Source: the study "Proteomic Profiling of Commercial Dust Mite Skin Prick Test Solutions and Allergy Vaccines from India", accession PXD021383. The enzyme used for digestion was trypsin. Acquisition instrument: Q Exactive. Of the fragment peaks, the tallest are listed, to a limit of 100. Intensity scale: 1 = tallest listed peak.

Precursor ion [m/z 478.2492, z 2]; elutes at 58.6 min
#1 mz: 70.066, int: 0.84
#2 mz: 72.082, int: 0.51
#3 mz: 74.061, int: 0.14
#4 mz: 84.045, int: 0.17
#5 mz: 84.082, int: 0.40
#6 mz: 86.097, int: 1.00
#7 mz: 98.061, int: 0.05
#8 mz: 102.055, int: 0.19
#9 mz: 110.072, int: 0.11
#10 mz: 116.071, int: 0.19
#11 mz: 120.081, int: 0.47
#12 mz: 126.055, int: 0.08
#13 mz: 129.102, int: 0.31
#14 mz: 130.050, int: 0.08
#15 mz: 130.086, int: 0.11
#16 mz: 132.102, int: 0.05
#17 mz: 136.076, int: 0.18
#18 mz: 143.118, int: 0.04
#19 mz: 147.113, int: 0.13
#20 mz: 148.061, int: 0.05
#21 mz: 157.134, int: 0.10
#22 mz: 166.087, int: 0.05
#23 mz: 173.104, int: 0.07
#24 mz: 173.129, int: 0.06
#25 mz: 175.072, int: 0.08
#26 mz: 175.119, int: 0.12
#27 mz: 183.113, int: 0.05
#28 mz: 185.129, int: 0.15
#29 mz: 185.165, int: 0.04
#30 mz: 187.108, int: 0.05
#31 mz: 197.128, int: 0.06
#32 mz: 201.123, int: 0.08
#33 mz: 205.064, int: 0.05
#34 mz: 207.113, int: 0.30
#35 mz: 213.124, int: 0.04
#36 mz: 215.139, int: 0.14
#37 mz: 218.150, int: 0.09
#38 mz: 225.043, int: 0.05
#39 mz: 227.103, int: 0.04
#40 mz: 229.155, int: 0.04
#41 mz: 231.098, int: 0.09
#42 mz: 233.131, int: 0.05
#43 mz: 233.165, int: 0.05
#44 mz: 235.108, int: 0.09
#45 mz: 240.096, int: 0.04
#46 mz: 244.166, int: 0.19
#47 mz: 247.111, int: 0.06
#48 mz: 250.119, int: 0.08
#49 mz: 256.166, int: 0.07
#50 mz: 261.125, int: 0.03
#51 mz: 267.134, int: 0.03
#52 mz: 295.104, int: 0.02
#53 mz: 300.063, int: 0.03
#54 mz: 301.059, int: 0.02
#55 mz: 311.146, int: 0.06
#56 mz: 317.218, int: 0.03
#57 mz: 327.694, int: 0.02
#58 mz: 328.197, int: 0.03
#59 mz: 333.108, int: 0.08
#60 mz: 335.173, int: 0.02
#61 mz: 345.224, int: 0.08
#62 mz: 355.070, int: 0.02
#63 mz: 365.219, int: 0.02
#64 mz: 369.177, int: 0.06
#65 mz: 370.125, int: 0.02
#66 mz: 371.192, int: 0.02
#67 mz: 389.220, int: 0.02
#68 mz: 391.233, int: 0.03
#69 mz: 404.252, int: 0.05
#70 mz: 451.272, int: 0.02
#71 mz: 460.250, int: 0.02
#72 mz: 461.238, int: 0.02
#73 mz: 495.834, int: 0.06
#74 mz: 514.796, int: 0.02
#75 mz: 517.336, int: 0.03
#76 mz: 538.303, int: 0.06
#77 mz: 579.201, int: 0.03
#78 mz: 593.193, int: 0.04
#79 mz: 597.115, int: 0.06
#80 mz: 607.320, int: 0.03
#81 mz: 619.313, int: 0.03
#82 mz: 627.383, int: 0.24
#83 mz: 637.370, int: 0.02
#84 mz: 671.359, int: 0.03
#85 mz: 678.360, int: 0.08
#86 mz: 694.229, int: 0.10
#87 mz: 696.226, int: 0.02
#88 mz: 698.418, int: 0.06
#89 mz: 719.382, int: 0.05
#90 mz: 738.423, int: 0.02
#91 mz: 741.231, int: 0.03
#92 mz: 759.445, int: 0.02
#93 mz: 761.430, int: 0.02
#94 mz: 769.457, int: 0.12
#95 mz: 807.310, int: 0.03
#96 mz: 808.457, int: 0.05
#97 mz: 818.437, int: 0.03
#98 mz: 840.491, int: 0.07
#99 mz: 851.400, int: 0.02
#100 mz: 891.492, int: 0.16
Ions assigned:
  72.08 V immonium
  84.08 K-NH3 immonium
  86.10 L/I immonium
  120.08 F immonium
  129.10 y(1)-H2O
  130.09 y(1)-NH3
  147.11 y(1)
  201.12 y(2)-NH3
  205.06 b(2)
  218.15 y(2)
  317.22 y(3)
  404.25 y(4)
  517.34 y(5)
  808.46 y(8)
Best match: M[Oxidation]GSFLSVAK
Conf.: 90%
Other contenders: none found
Mods: oxidation on M1 | Chemical formula: C42H70N10O13S | Theoretical neutral mass: 954.4845 Da | Cleavages seen: 7 of 8 | Order taken from the database: S3-F4